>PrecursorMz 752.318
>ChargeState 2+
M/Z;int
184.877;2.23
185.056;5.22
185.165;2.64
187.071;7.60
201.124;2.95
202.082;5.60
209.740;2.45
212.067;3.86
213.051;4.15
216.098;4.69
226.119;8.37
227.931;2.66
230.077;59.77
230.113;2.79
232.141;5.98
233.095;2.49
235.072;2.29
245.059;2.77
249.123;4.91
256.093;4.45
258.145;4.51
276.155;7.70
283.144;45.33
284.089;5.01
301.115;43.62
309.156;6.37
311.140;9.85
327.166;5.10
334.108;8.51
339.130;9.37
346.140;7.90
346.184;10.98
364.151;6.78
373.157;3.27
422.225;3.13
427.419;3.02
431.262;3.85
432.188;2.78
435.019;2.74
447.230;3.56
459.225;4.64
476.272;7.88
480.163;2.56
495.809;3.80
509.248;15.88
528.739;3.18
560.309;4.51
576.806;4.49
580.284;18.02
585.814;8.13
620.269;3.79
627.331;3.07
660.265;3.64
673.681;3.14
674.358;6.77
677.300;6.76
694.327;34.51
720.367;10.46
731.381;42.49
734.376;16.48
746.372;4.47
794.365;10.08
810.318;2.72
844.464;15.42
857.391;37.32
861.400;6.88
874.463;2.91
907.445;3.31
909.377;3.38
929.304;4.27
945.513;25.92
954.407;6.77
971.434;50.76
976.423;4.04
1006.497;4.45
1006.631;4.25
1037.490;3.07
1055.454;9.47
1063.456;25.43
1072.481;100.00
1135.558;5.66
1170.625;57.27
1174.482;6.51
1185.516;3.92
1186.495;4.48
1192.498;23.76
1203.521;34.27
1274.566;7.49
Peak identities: a2 (202.08), b2-H2O (212.07), b2-NH3 (213.05), internal-TN (216.10), b2 (230.08), y2 (232.14), internal-MT (233.10), b3-NH3 (284.09), b3 (301.12), y3 (346.18), y4 (509.25), y5 (580.28), y6-NH3 (677.30), y6 (694.33), y7 (857.39), y8-NH3 (954.41), y8 (971.43), y9-NH3 (1055.45), y9 (1072.48), y10-H2O (1185.52), y10-NH3 (1186.50), y10 (1203.52), y11 (1274.57)
Best match: DNAMTNYNAYNGR
Assignment confidence: very strong, 99%
Competing matches: none in contention
Mods: none
Matched intensity: 47%
From protein: Ubiquitin carboxyl-terminal hydrolase 3 (UBP3, Q01477)
Taxon: Saccharomyces cerevisiae
Neutral mass: 1502.621 Da

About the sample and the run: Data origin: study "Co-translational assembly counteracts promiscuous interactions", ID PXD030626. In terms of species, the sample is from Saccharomyces cerevisiae. Experimental condition: material: affinity pull-down eluate. Digestion: trypsin. Measurements were performed with Orbitrap Fusion Lumos as the instrument. Charge deconvolution was applied to those fragments whose charge was readable.